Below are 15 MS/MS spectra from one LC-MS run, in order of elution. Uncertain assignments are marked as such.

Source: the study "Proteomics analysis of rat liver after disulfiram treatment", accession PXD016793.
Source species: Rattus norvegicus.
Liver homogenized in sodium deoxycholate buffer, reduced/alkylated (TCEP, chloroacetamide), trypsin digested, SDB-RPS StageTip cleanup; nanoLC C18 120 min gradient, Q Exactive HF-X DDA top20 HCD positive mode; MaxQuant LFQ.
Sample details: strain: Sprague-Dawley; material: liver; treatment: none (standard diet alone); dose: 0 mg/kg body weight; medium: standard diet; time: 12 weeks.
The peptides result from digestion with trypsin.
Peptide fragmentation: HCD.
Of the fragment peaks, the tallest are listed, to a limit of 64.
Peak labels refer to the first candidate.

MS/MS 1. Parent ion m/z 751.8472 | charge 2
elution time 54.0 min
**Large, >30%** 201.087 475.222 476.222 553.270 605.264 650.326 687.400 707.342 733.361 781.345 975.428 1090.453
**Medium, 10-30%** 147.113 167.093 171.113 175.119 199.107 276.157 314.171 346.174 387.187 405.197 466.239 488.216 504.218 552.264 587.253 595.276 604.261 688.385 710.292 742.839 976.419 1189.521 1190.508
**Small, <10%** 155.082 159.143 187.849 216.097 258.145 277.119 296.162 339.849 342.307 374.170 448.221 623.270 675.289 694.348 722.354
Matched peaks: {"y(1)": 175.119, "b(2)": 201.087, "b(3)-H2O": 296.162, "b(3)": 314.171, "y(4)": 466.239, "y(8)++": 488.216, "y(5)": 595.276, "parent-H2O++": 742.839, "y(7)": 781.345, "y(8)": 975.428, "y(9)": 1090.453, "y(10)": 1189.521}
Likeliest peptide: EALVDH[Carbamidomethyl]GEEFSGR
How sure: 75%
Alternatives: something unlisted - 25%

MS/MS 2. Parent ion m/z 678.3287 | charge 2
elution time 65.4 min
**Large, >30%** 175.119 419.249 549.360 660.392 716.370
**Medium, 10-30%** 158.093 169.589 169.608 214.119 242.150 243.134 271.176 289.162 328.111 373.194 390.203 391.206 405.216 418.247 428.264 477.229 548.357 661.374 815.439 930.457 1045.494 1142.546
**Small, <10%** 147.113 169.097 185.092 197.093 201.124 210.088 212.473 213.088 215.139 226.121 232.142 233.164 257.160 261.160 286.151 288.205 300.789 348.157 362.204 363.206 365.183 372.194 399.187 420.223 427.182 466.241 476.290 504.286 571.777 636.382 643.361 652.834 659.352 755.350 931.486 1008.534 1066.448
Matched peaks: {"y(1)-NH3": 158.093, "y(1)": 175.119, "b(2)-NH3": 197.093, "b(2)": 214.119, "y(2)": 232.142, "int. ALG": 242.150, "int. PDDV": 427.182, "y(11)++": 571.777, "y(6)": 659.352, "y(7)": 716.370, "y(8)": 815.439, "y(10)": 1045.494, "y(11)": 1142.546}
Likeliest peptide: VNPDDVGGE[Carbamidomethyl]ALGR
How sure: 65%
Alternatives: something unlisted - 35%

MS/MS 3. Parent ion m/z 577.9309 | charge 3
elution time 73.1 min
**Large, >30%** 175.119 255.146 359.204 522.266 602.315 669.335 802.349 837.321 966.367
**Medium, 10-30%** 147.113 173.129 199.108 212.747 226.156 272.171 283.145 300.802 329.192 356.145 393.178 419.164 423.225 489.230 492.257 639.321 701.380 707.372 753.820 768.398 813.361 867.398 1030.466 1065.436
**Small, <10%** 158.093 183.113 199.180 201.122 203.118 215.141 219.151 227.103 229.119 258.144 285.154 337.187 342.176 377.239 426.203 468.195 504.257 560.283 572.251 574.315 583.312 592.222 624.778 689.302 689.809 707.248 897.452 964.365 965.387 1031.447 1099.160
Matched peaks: {"y(1)-NH3": 158.093, "y(1)": 175.119, "int. PE-CO": 199.108, "int. EV-CO": 201.122, "b(2)": 226.156, "int. PE": 227.103, "int. EV": 229.119, "y(2)-NH3": 255.146, "y(2)": 272.171, "b(3)-H2O": 337.187, "y(3)-NH3": 342.176, "int. PEE": 356.145, "y(3)": 359.204, "y(4)-H2O": 504.257, "y(4)": 522.266, "parent-NH3+++": 572.251, "b(5)": 583.312, "int. PEEVD[Cation:Na]": 592.222, "y(10)++": 624.778, "y(5)": 669.335, "y(11)++": 689.302, "y(11)++ M+1": 689.809, "int. PEEVD[Cation:Na]D": 707.248, "y(12)++": 753.820, "y(6)": 768.398, "y(13)++": 802.349, "y(7)": 897.452}
Likeliest peptide: KPEEVDDEVFYSPR plus a sodium ion in place of a proton (+21.982 Da), site not determined
How sure: 90%

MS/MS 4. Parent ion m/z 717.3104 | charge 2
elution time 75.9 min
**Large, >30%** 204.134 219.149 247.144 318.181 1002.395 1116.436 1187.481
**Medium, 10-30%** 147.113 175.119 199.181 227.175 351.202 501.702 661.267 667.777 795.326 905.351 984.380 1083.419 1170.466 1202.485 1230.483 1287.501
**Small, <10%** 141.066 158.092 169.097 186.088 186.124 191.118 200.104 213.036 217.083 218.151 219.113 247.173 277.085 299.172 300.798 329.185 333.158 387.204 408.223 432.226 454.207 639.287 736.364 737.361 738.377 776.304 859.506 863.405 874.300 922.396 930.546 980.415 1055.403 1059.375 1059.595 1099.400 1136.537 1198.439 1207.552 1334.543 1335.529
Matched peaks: {"y(1)": 147.113, "int. AN-CO": 158.092, "int. AN": 186.088, "y(2)-H2O": 186.124, "int. FA-CO": 191.118, "y(2)": 204.134, "int. FA": 219.113, "a(2)": 219.149, "b(2)": 247.144, "b(3)": 318.181, "int. FAN": 333.158, "y(3)": 351.202, "y(4)": 408.223, "b(4)": 432.226, "y(9)++": 501.702, "y(6)": 639.287, "y(12)++": 667.777, "y(7)": 776.304, "b(7)": 795.326, "y(8)": 905.351, "y(9)-H2O": 984.380, "y(9)": 1002.395, "b(10)": 1083.419, "y(10)-NH3": 1099.400, "y(10)": 1116.436, "y(11)": 1187.481, "a(11)": 1202.485, "b(11)": 1230.483, "b(12)": 1287.501, "y(12)": 1334.543}
Likeliest peptide: VFANPEDC[Carbamidomethyl]AGFGK and a sodium ion in place of a proton (+21.982 Da), position not fixed by the fragments
How sure: 90%

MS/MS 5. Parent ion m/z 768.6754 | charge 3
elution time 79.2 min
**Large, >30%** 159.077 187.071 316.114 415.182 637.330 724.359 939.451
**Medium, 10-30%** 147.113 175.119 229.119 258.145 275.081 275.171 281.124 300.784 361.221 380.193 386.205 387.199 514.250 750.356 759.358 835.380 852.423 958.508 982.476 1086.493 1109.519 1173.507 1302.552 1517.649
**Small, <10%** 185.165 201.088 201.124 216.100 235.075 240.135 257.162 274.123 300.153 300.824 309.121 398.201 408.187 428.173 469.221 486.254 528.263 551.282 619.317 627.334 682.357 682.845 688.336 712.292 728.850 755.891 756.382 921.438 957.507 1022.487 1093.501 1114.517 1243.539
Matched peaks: {"a(2)": 159.077, "y(1)": 175.119, "b(2)": 187.071, "int. AE": 201.088, "int. EV-CO": 201.124, "int. EV": 229.119, "int. SM[Oxidation]": 235.075, "y(2)-NH3": 257.162, "int. LC[Carbamidomethyl]": 274.123, "int. C[Carbamidomethyl]GG": 275.081, "int. AEV": 300.153, "b(3)": 316.114, "y(3)": 361.221, "b(4)": 415.182, "a(5)": 486.254, "b(5)": 514.250, "y(5)-H2O": 619.317, "b(6)": 627.334, "y(5)": 637.330, "y(6)": 724.359, "y(7)": 852.423, "y(8)-H2O": 921.438, "y(8)": 939.451, "y(9)-CH4SO": 1022.487, "y(9)": 1086.493, "y(10)-CH4SO": 1109.519, "y(10)": 1173.507, "y(11)": 1302.552, "y(14)": 1517.649}
Likeliest peptide: DAEVVLC[Carbamidomethyl]GGTESM[Oxidation]SQSP[Oxidation]YSVR
How sure: 75%
Alternatives: something unlisted - 25%

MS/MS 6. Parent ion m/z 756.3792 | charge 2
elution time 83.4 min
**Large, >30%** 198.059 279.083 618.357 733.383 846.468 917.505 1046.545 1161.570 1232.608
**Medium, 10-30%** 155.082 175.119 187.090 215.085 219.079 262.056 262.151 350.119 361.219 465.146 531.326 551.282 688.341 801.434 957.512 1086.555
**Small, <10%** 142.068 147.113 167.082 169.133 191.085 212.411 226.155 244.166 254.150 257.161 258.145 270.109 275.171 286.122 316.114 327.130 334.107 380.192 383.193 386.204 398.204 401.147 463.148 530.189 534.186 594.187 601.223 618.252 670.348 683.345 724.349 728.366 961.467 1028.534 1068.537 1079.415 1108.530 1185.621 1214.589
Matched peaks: {"y(1)": 147.113, "y(2)-H2O": 257.161, "y(2)-NH3": 258.145, "y(2)": 275.171, "b(4)": 327.130, "y(3)-H2O": 386.204, "y(4)": 551.282, "y(12)++": 670.348, "y(5)": 688.341, "y(6)": 801.434, "y(8)": 957.512, "b(10)": 961.467, "y(9)-H2O": 1068.537, "y(9)": 1086.555, "b(11)": 1108.530, "y(10)": 1185.621}
Likeliest peptide: GDGPVQ[Deamidated]GVIHFEQK
How sure: 90%
PTMs: deamidation on Q6 | Molecular formula: C67H102N18O22 | Explained intensity: 14% | Residues the ladder does not order: G1-D2, G3-P4, G7-V8

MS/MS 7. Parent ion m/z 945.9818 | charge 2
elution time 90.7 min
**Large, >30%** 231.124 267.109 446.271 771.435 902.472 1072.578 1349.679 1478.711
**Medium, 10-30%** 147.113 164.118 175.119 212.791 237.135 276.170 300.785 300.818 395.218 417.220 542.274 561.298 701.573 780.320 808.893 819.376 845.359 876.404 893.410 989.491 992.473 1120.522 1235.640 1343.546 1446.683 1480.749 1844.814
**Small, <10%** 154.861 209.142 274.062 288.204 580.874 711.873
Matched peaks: {"y(1)": 175.119, "int. HE": 267.109, "b(2)": 276.170, "y(2)": 288.204, "b(3)-H2O": 395.218, "y(4)": 446.271, "b(4)": 542.274, "y(5)": 561.298, "y(7)": 771.435, "b(6)": 819.376, "b(7)": 876.404, "y(8)": 902.472, "b(8)": 989.491, "y(10)": 1072.578, "b(9)": 1120.522, "y(11)": 1235.640, "y(12)": 1349.679, "y(13)": 1478.711}
Likeliest peptide: FKHENYGLMPLN[Deamidated]GTLR
How sure: 99%
PTMs: deamidation on N12 | Molecular formula: C85H131N23O24S | Explained intensity: 62% | Residues the ladder does not order: F1-K2, P10-L11, G13-T14

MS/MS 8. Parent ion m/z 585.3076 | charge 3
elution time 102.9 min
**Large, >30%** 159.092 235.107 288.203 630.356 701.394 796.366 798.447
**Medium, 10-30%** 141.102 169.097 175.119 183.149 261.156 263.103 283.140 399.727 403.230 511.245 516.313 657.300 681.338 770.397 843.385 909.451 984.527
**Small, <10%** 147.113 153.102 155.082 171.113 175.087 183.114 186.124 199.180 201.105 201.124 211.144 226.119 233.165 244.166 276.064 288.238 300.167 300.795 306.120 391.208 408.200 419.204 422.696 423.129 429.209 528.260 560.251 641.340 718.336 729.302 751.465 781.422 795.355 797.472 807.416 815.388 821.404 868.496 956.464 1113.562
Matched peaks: {"int. PA-CO": 141.102, "imm W": 159.092, "int. PA": 169.097, "y(1)": 175.119, "a(2)": 183.149, "b(2)": 211.144, "int. PAN": 283.140, "y(2)": 288.203, "int. NK[Carbamidomethyl]": 300.167, "y(7)++": 399.727, "y(3)": 403.230, "int. NK[Carbamidomethyl]E": 429.209, "y(4)": 516.313, "int. PMNK[Carbamidomethyl]": 528.260, "int. MNK[Carbamidomethyl]E": 560.251, "y(5)": 630.356, "b(5)": 641.340, "int. PMNK[Carbamidomethyl]E": 657.300, "y(6)": 701.394, "y(7)-NH3": 781.422, "y(7)": 798.447, "int. PMNK[Carbamidomethyl]EW": 843.385, "b(7)": 956.464, "y(8)": 984.527, "y(9)": 1113.562}
Likeliest peptide: LPMNK[Carbamidomethyl]EWPANLDLR
How sure: 45%
Alternatives: [Carbamidomethyl]-LPMNKEWPANLDLR - 25%; something unlisted - 30%

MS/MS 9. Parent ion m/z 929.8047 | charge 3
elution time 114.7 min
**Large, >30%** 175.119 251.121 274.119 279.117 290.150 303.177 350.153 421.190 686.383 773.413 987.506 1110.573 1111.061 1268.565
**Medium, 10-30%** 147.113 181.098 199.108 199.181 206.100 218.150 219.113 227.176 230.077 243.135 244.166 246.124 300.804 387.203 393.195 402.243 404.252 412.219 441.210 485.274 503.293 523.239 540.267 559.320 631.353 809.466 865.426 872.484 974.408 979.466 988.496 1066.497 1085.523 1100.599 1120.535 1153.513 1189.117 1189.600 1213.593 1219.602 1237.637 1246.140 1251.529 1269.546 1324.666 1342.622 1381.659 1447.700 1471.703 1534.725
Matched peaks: {"y(1)": 147.113, "a(2)": 251.121, "b(2)": 279.117, "int. FAA": 290.150, "b(3)": 350.153, "int. AAFP": 387.203, "a(4)": 393.195, "b(4)": 421.190, "int. PGSAQ": 441.210, "int. PTTK[Carbamidomethyl]": 485.274, "y(7)": 686.383, "y(8)": 773.413, "y(9)": 872.484, "y(10)": 987.506, "y(11)": 1100.599, "y(20)++": 1110.573, "y(22)++": 1219.602, "y(12)": 1237.637, "y(23)-H2O++": 1246.140, "y(13)": 1324.666}
Likeliest peptide: MFAAFPTTK[Carbamidomethyl]TYFSHIDVSPGSAQVK
How sure: 35%
Alternatives: something unlisted - 65%

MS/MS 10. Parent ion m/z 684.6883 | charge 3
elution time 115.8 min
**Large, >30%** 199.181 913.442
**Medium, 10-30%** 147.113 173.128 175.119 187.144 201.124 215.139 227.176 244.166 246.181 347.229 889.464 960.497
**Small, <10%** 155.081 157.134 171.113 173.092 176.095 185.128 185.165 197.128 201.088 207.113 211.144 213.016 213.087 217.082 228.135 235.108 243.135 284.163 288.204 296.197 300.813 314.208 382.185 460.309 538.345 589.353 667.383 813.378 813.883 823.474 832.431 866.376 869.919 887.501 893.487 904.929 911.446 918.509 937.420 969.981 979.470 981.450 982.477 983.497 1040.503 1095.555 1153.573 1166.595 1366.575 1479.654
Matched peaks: {"y(1)": 147.113, "int. AL-CO": 157.134, "int. IS-CO": 173.128, "int. AL": 185.128, "int. LT-CO": 187.144, "int. LT-H2O": 197.128, "a(2)": 199.181, "int. IS": 201.124, "int. LT": 215.139, "b(2)": 227.176, "int. EL": 243.135, "y(2)": 246.181, "b(3)-H2O": 296.197, "b(3)": 314.208, "y(3)": 347.229, "y(4)": 460.309, "y(5)": 589.353, "y(15)++": 813.378, "y(15)++ M+1": 813.883, "y(7)": 832.431, "y(16)++": 869.919, "y(8)": 889.464, "y(17)-NH3++": 904.929, "y(17)++": 913.442, "y(9)": 960.497, "y(18)++": 969.981, "b(9)": 979.470}
Likeliest peptide: LISLTDENALAGNEELTVK, carrying a sodium ion in place of a proton (+21.982 Da) at an undetermined site
How sure: 90%

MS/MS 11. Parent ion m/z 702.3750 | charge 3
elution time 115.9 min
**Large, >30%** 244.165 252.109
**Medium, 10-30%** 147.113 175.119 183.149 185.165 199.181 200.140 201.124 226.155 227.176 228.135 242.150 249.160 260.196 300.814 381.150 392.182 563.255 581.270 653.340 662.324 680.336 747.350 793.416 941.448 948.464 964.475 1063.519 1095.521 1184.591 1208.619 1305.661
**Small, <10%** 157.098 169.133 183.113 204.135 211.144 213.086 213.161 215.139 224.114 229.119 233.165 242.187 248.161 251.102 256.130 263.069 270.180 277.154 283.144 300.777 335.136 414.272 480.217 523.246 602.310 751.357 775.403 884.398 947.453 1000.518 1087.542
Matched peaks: {"y(1)": 147.113, "a(2)": 224.114, "y(2)-H2O": 226.155, "y(2)": 244.165, "b(2)": 252.109, "int. PSA": 256.130, "b(3)": 381.150, "b(4)": 480.217, "b(5)-H2O": 563.255, "b(5)": 581.270, "y(5)-NH3": 602.310, "b(6)-H2O": 662.324, "b(6)": 680.336, "b(7)-H2O": 775.403, "b(7)": 793.416, "y(8)": 1000.518, "y(9)": 1087.542, "y(10)": 1184.591}
Likeliest peptide: [Carbamidomethyl]-GHEVTVLKPSAYFFLDPK
How sure: 60%
Alternatives: GH[Carbamidomethyl]EVTVLKPSAYFFLDPK - 15%; something unlisted - 25%

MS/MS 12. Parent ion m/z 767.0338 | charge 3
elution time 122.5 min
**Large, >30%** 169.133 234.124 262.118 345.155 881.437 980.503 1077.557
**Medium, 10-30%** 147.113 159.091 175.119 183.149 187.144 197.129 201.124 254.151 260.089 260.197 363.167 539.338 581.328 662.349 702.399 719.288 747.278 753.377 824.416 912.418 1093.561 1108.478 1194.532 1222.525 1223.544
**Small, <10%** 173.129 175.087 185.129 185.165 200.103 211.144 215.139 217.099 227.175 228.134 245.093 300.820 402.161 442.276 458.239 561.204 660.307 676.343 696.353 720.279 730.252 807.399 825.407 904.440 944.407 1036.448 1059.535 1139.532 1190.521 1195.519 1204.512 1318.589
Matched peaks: {"y(1)": 147.113, "imm W": 159.091, "int. PV-CO": 169.133, "int. IP-CO": 183.149, "int. TI-CO": 187.144, "int. PV": 197.129, "int. IP": 211.144, "int. TI": 215.139, "int. VGA": 228.134, "a(2)": 234.124, "b(2)-NH3": 245.093, "int. PVG": 254.151, "int. GDS": 260.089, "y(2)": 260.197, "b(2)": 262.118, "b(3)-H2O": 345.155, "b(3)": 363.167, "b(4)-H2O": 458.239, "int. PD[Dehydrated]HDN": 561.204, "y(5)": 581.328, "y(6)": 696.353, "y(7)": 753.377, "y(8)": 824.416, "y(9)": 881.437, "y(17)++": 912.418, "y(10)": 980.503, "b(9)": 1036.448, "y(11)-H2O": 1059.535, "y(11)": 1077.557, "a(10)": 1194.532, "b(10)-H2O": 1204.512, "b(10)": 1222.525}
Likeliest peptide: NFTIPD[Dehydrated]HDNWPVGAGDSSFIK
How sure: 45%
Alternatives: NFTIPDHD[Dehydrated]NWPVGAGDSSFIK - 45%; something unlisted - 10%

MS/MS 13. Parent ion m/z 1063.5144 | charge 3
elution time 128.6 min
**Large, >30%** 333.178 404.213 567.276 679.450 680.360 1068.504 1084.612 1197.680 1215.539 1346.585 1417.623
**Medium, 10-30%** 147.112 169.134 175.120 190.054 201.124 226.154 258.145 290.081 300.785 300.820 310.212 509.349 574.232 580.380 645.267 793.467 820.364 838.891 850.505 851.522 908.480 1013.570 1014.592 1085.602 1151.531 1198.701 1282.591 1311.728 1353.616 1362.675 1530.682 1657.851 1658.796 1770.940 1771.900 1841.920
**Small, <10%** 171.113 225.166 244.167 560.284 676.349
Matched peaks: {"y(1)": 147.112, "int. AV": 171.113, "b(2)": 226.154, "y(2)-H2O": 258.145, "int. C[Carbamidomethyl]E": 290.081, "int. PVI": 310.212, "y(3)": 333.178, "y(4)": 404.213, "b(5)": 509.349, "y(5)": 567.276, "b(6)": 580.380, "b(7)": 679.450, "y(6)": 680.360, "b(9)": 850.505, "y(8)": 908.480, "b(10)": 1013.570, "y(9)": 1068.504, "b(11)": 1084.612, "y(10)-CH4SO": 1151.531, "b(12)": 1197.680, "y(10)": 1215.539, "b(14)": 1311.728, "y(11)": 1346.585, "y(12)-CH4SO": 1353.616, "y(12)": 1417.623, "y(13)": 1530.682, "b(17)": 1657.851, "b(18)": 1770.940}
Likeliest peptide: KPVIAAVNGYALGGGC[Carbamidomethyl]ELAMM[Oxidation]C[Carbamidomethyl]DIIYAGEK with an M+1 precursor
How sure: 98%
PTMs: carbamidomethylation on C16, oxidation on M21 and carbamidomethylation on C22 | Molecular formula: C138H223N35O43S4 | Explained intensity: 70% | Residues the ladder does not order: K1-P2, V3-A5, N8-G9, G15-E17, D23-I24, G28-E29

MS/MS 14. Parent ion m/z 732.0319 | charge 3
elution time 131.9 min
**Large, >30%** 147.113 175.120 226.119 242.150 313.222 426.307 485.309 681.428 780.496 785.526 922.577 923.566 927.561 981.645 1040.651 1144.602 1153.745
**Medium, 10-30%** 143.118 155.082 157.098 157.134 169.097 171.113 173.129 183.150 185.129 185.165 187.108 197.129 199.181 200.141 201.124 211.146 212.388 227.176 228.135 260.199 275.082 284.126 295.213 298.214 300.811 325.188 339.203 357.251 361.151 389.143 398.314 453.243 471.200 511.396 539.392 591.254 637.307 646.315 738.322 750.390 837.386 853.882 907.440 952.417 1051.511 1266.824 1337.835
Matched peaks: {"y(1)": 147.113, "y(2)": 260.199, "b(2)": 275.082, "y(3)": 357.251, "b(4)": 471.200, "y(8)": 922.577}
Likeliest peptide: C[Carbamidomethyl]NPVQGAM[Oxidation]YSFPQVQLPLK with an M+1 precursor
How sure: 55%
Alternatives: something unlisted - 45%

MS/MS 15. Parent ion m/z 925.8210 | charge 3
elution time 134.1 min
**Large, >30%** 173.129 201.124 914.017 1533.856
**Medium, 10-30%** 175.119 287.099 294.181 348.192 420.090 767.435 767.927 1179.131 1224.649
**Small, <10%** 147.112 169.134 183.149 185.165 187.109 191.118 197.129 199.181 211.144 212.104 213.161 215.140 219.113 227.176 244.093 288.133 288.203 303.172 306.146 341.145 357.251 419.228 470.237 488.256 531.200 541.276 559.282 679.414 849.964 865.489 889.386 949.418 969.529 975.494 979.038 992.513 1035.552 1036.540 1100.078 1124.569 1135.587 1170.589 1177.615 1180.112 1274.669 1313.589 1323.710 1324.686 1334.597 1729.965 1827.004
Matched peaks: {"y(1)": 147.112, "int. PV-CO": 169.134, "a(2)": 173.129, "int. PL-CO": 183.149, "int. LV-CO": 185.165, "int. FA-CO": 191.118, "int. PV": 197.129, "b(2)": 201.124, "int. PL": 211.144, "int. LV": 213.161, "int. FA": 219.113, "int. EN": 244.093, "int. FAS-H2O": 288.133, "int. PPV": 294.181, "int. FAS": 306.146, "int. NEP": 341.145, "b(3)": 348.192, "y(3)": 357.251, "b(4)": 419.228, "b(5)-H2O": 488.256, "b(6)-H2O": 559.282, "y(6)": 679.414, "y(13)++": 767.435, "y(15)++": 865.489, "y(16)++": 914.017, "b(9)": 949.418, "y(17)-H2O++": 969.529, "y(18)++": 1035.552, "y(8)-NH3": 1036.540, "y(19)++": 1100.078, "y(20)++": 1135.587, "y(21)-NH3++": 1170.589, "y(21)++": 1179.131, "y(10)": 1224.649, "y(11)": 1323.710, "y(13)": 1533.856, "y(15)": 1729.965, "y(16)": 1827.004}
Likeliest peptide: SLFASAENEPPVPLVGNW[Dioxidation]RPPQPIK
How sure: 85%
Alternatives: something unlisted - 15%
PTMs: dioxidation on W18 | Molecular formula: C127H195N33O37 | Explained intensity: 75% | Residues the ladder does not order: S1-L2, N8-E9, P11-V12, P13-L14, G16-R19, P20-Q22, P23-I24